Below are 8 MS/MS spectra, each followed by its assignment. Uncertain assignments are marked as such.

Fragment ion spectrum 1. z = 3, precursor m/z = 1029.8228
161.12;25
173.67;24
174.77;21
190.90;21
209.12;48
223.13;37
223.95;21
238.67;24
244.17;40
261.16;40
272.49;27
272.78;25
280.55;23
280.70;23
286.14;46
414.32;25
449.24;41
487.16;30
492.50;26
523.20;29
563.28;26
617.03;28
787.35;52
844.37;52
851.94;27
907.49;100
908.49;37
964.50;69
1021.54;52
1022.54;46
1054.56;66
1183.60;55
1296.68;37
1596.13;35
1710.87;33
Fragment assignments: none made
Best hit: not identified

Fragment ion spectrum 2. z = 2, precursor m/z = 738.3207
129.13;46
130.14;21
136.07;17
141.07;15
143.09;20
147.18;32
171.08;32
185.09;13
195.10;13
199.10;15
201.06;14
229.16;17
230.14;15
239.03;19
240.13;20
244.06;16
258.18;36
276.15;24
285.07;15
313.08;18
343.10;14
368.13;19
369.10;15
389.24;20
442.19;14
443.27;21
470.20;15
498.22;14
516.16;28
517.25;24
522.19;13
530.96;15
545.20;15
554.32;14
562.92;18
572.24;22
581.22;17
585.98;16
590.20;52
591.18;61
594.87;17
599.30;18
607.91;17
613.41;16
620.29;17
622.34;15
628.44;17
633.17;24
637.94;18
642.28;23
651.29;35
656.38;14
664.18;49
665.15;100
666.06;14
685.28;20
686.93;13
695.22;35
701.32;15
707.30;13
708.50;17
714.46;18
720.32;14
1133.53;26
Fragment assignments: none made
Best hit: none found

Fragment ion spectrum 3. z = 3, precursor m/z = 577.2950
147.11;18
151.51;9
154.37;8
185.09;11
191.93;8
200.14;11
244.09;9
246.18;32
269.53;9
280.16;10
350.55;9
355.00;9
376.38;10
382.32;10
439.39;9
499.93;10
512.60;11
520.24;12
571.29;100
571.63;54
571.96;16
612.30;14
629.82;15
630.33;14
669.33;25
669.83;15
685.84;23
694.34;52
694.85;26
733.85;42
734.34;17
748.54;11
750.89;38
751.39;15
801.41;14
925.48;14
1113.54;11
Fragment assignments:
  147.11 y1
  669.33 y5
  246.18 b2
  439.39 b7++
  694.34 y12-H3PO4++
  733.85 y12-H2O++
  750.89 y13-H3PO4++
  685.84 b12-H3PO4++
  244.09 b4++ or y2-H2O
  629.82 y11-H3PO4++ or b11-H3PO4++
  571.63 prec-H2O+++
Best hit: MNKINYISPIT[Phospho]IDK
ID confidence: 0.80
Other contenders: MNKINYIS[Phospho]PITIDK 0.20
Localization is not certain.

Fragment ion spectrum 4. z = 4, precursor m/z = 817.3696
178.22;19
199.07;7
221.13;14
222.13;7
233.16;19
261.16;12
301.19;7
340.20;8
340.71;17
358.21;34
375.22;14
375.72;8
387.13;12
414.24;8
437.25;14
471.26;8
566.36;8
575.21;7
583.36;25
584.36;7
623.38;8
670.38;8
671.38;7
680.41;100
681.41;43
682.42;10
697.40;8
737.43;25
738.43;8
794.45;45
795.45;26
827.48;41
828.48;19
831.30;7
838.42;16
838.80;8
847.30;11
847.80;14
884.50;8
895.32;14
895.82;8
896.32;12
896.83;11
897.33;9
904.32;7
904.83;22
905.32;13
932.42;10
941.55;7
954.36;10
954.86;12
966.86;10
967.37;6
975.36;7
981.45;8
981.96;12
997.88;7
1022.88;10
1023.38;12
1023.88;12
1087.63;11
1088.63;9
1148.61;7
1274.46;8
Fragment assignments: none made
Best hit: unassigned

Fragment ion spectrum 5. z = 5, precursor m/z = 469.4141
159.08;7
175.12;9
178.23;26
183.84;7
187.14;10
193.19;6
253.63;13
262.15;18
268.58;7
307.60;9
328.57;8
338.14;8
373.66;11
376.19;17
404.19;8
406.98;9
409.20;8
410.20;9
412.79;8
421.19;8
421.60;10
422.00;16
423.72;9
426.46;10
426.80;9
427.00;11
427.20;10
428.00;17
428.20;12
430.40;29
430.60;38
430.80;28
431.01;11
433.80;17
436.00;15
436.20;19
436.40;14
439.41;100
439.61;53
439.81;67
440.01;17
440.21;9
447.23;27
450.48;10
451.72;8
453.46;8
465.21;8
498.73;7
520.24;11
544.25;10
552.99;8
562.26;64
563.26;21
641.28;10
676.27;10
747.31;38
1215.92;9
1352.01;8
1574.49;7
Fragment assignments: none made
Best hit: no peptide assigned

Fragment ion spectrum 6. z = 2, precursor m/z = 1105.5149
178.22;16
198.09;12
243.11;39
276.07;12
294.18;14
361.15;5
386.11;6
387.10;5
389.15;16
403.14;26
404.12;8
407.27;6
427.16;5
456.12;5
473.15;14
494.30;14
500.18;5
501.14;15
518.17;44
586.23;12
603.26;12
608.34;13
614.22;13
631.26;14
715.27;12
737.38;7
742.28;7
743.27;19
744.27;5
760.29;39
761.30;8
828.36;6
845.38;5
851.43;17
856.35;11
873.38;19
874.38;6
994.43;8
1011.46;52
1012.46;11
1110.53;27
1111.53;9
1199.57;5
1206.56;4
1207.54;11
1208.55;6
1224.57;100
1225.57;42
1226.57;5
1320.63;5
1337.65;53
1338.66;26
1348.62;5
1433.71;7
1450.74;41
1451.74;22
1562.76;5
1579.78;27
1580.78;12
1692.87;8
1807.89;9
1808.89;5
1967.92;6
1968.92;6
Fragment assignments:
  294.18 y2
  518.17 y4
  631.26 y5
  760.29 y6
  873.38 y7
  608.34 y10++
  1967.92 y17
  243.11 b2
  1224.57 b11
  1337.65 b12
  1450.74 b13
  1579.78 b14
  1692.87 b15
  276.07 y2-H2O
  500.18 y4-H2O
  501.14 y4-NH3
  614.22 y5-NH3
  742.28 y6-H2O
  743.27 y6-NH3
  856.35 y7-NH3
  456.12 b5-H3PO4
  1011.46 b10-H3PO4
  1206.56 b11-H2O
  1207.54 b11-NH3
  1320.63 b12-NH3
  1433.71 b13-NH3
  1562.76 b14-NH3
  744.27 y6-NH3 iso1
  761.30 y6 iso1
  874.38 y7 iso1
  1012.46 b10-H3PO4 iso1
  1208.55 b11-NH3 iso1
  1225.57 b11 iso1
  1338.66 b12 iso1
  1451.74 b13 iso1
  1580.78 b14 iso1
  1968.92 y17 iso1
Best hit: NQGSS[Phospho]TNILNDLLELHSM[Oxidation]K
ID confidence: 0.50
Other contenders: NQGSST[Phospho]NILNDLLELHSM[Oxidation]K 0.40; NQGS[Phospho]STNILNDLLELHSM[Oxidation]K 0.05
Localization is not certain.

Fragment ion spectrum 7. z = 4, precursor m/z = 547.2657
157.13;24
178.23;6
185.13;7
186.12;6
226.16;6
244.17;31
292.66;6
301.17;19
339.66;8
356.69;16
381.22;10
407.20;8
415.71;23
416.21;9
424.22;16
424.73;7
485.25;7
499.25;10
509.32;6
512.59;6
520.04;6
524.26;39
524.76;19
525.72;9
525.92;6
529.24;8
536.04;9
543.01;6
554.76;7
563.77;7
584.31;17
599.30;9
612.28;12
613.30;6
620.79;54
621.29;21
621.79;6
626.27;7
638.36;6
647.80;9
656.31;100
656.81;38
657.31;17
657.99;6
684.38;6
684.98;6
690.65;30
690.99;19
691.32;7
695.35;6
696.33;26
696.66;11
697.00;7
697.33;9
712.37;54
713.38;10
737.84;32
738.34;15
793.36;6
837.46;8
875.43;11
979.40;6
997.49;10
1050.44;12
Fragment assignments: none made
Best hit: no peptide assigned

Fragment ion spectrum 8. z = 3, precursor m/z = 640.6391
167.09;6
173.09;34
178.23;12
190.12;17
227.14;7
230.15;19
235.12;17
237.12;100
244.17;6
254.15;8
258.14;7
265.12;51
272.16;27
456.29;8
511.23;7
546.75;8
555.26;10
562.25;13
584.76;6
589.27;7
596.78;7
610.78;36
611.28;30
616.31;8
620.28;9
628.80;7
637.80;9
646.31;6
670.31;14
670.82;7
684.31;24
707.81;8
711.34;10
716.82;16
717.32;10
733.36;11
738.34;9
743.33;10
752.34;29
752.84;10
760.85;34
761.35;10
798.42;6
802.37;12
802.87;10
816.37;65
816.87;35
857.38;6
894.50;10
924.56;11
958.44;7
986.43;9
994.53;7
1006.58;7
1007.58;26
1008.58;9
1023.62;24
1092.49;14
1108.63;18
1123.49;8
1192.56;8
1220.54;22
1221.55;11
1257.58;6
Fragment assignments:
  244.17 y2
  1092.49 y8
  546.75 y8++
  1220.54 y9
  646.31 y10++
  816.87 y13++
  227.14 y2-NH3
  684.31 y5-NH3
  994.53 y8-H3PO4
  711.34 y12-H3PO4++
  173.09 a2
  610.78 y9++ or b11++
  1221.55 y9 iso1
Best hit: SISIN[Deamidated]IAQLPT[Phospho]YIT[Phospho]PK
ID confidence: 0.40
Other contenders: SISINIAQ[Deamidated]LPT[Phospho]Y[Phospho]ITPK 0.20; SISIN[Deamidated]IAQLPTY[Phospho]IT[Phospho]PK 0.15; SISIN[Deamidated]IAQLPT[Phospho]Y[Phospho]ITPK 0.15
Localization is not certain.

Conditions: Sample: Plasmodium berghei anka. Formaldehyde-fixed parasites lysed in RIPA, anti-HA magnetic bead immunoprecipitation, on-bead urea reduction/alkylation and trypsin digestion, C18 desalting; nanoLC-ESI-MS/MS DDA on Q Exactive Plus or Orbitrap Fusion Lumos, 90 min C18 gradient. Low-resolution MS/MS; allow 0.5 m/z on fragment masses.